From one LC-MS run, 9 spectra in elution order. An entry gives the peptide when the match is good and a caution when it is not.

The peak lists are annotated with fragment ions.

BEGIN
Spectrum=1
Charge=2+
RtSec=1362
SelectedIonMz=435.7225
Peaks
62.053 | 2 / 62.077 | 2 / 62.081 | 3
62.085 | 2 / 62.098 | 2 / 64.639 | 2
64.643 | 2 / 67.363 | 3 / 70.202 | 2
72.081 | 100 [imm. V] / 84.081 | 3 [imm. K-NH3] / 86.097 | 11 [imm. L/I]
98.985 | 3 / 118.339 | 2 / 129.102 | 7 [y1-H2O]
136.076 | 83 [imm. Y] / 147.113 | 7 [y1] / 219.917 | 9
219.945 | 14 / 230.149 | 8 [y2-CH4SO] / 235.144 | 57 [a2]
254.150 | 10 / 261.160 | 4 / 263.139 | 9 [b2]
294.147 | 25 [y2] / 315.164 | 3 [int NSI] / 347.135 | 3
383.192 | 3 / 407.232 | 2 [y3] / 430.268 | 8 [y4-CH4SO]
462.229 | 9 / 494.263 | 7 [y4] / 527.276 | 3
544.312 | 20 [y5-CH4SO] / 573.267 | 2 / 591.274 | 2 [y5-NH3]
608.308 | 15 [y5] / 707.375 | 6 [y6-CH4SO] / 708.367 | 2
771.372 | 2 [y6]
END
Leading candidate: VYNSIM[Oxidation]K [very high]
Mods: oxidation on M6
Formula: C38H63N9O12S
Calculated mass: 869.4317 Da
Precursor error: -1.4 ppm
Cleavages seen: 6 of 6

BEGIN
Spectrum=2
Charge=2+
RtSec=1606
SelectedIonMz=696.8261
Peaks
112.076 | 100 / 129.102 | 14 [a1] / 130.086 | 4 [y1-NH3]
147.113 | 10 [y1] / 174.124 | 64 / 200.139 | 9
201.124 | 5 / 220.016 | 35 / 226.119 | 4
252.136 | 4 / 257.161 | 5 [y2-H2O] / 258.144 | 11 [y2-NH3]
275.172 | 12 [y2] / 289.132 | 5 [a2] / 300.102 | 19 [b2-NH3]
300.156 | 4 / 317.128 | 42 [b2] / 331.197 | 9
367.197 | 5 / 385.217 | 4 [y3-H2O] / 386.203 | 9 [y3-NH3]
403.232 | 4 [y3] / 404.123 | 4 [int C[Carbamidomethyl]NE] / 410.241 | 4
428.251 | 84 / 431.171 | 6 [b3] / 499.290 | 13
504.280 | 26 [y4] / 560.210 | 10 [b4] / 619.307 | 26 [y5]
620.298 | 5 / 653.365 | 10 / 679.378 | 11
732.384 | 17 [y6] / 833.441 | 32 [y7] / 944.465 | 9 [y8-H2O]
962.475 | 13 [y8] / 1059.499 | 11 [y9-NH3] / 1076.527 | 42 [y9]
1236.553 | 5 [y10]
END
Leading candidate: K[Formyl]C[Carbamidomethyl]NETLDTQQK [high]
Mods: formylation on K1 and carbamidomethylation on C2
Formula: C55H93N17O23S
Calculated mass: 1391.6351 Da
Precursor error: +1.8 ppm
Cleavages seen: 10 of 10

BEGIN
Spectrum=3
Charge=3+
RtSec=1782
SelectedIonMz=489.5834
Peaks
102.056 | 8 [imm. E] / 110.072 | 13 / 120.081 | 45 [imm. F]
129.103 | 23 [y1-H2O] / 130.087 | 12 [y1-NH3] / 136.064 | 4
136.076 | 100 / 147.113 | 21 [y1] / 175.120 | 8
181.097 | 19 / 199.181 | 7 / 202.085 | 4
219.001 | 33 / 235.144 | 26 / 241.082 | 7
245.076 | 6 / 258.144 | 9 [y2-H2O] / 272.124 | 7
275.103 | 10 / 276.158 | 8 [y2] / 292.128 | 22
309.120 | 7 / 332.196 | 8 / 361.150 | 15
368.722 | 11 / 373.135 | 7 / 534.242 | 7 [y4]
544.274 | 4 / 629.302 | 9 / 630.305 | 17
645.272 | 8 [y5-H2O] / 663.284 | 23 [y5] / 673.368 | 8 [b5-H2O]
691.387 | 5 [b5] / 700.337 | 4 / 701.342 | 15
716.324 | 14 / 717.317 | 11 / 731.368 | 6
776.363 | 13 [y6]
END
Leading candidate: KK[Carbamidomethyl]EFTLEEEEK [low]; alternatively K[Carbamidomethyl]KEFTLEEEEK [very low]; alternatively KKE[Carbamidomethyl]FTLEEEEK [very low]
Too few site-determining ions to place the modification firmly.

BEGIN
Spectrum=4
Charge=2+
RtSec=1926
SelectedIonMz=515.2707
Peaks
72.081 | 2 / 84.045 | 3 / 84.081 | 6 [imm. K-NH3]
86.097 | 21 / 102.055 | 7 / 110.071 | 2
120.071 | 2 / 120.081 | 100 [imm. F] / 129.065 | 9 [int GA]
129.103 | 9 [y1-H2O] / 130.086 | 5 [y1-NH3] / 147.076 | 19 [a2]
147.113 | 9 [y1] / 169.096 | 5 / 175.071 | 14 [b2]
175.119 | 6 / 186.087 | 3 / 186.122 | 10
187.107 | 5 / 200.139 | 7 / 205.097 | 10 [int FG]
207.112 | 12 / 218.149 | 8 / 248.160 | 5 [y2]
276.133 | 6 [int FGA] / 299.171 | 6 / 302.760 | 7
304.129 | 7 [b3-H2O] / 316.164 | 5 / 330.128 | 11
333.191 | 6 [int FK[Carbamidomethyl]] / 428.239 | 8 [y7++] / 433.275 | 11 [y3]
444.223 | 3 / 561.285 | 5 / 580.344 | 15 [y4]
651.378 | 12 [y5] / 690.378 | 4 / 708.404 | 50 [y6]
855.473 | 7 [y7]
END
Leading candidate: SSFGAFK[Carbamidomethyl]TK [high]
Mods: carbamidomethylation on K7
Formula: C47H72N12O14
Calculated mass: 1028.5291 Da
Precursor error: -2.2 ppm
Cleavages seen: 7 of 8
Protein's organism: Drosophila melanogaster

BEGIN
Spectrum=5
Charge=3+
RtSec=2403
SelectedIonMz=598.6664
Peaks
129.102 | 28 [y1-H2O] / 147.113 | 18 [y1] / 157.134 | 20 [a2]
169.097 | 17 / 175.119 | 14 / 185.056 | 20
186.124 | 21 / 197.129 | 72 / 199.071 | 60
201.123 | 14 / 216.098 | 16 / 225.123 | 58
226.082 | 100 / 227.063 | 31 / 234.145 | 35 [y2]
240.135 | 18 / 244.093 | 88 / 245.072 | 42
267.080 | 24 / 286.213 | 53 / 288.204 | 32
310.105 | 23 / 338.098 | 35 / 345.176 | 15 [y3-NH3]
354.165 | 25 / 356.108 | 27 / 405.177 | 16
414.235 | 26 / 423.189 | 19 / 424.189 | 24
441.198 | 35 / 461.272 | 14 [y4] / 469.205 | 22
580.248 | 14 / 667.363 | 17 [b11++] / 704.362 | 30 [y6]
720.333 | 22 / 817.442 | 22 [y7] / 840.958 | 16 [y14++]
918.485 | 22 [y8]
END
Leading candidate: IAK[Carbamidomethyl]QLQHTLNEVQSK [low]; alternatively IAKQLQH[Carbamidomethyl]TLNEVQSK [very low]
Too few site-determining ions to place the modification firmly.

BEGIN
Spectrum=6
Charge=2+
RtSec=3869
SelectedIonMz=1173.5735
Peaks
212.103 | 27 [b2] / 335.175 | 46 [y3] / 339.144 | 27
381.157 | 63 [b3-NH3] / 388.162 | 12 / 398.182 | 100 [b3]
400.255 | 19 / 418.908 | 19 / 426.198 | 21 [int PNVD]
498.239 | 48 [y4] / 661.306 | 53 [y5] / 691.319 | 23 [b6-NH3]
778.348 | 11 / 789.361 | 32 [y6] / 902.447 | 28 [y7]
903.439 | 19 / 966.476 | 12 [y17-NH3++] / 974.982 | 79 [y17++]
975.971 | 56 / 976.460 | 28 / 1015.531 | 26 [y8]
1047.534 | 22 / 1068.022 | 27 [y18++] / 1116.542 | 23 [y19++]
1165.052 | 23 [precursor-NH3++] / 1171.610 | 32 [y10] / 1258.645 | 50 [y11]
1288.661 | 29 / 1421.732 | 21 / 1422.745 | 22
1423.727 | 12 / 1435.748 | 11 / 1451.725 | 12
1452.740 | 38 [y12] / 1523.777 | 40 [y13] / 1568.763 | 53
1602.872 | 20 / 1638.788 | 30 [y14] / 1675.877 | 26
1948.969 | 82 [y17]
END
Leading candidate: NPWPNVDAH[Carbamidomethyl]SGVLLQYYGMK [high]
Mods: carbamidomethylation on H9
Formula: C107H156N28O30S
Calculated mass: 2345.1263 Da
Precursor error: +2.6 ppm
Cleavages seen: 14 of 19

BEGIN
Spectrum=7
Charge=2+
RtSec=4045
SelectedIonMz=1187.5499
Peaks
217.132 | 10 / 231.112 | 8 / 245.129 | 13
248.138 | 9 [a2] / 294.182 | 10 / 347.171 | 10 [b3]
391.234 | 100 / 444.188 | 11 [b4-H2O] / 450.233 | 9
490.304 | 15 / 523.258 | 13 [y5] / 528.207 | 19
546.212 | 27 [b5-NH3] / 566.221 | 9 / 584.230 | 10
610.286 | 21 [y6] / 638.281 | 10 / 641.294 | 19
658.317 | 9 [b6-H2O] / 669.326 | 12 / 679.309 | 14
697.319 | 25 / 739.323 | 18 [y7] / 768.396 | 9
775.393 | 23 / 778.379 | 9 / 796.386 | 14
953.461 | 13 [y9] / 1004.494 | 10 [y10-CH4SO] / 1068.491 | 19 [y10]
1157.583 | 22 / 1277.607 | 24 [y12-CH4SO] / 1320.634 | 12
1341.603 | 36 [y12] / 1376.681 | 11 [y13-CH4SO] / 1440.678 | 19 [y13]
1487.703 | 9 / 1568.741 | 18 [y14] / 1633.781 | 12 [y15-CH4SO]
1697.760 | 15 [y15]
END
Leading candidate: QFADTLEQVC[Carbamidomethyl]IDTIESGAM[Oxidation]TK at M+1 [very high]
Mods: carbamidomethylation on C10 and oxidation on M19
Formula: C99H161N25O38S2
Calculated mass: 2372.0876 Da
Cleavages seen: 10 of 20

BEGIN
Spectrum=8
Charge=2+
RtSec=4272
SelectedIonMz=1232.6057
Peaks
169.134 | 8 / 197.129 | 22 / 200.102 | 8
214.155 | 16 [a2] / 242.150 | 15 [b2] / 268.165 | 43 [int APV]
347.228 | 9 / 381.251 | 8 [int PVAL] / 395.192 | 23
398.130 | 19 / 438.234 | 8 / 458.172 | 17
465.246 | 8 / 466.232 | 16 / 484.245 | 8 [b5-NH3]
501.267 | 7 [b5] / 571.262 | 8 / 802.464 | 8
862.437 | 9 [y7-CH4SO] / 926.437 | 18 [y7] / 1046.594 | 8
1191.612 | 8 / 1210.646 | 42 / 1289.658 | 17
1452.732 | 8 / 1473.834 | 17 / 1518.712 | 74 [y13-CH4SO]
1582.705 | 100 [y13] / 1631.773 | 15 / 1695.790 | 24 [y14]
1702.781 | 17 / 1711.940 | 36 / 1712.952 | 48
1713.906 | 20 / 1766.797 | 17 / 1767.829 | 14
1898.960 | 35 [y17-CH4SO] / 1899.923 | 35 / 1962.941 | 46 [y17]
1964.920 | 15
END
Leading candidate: QLSTAPVALPDDLTDLAQM[Oxidation]EYR at M+1 [high]
Mods: oxidation on M19
Formula: C106H171N27O38S
Calculated mass: 2462.1999 Da
Cleavages seen: 5 of 21

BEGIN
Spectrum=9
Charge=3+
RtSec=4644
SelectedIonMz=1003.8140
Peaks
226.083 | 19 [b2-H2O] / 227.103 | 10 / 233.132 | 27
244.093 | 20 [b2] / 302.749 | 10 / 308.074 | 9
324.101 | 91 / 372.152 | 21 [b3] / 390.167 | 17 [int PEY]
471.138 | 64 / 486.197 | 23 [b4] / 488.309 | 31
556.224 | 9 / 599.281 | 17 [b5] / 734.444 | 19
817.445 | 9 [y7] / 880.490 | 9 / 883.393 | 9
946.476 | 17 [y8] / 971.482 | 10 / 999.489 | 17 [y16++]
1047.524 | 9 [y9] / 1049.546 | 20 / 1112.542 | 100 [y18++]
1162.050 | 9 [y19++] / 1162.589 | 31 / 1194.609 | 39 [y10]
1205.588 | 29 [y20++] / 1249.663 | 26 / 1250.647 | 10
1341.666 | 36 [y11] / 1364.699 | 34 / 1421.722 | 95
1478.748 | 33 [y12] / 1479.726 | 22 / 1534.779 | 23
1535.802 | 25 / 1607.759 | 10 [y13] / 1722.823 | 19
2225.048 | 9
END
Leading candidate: NEQNISVPEYLNEHFFTETLEEGLR at M+1 [very high]
Mods: none
Formula: C133H198N34O46
Calculated mass: 3007.4199 Da
Cleavages seen: 14 of 24

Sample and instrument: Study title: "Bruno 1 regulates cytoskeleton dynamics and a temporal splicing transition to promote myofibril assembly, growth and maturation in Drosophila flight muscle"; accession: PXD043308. In terms of species, the sample is from Drosophila melanogaster. Proteins were digested with trypsin. Fragmentation was carried out by HCD, with Q Exactive HF as the instrument.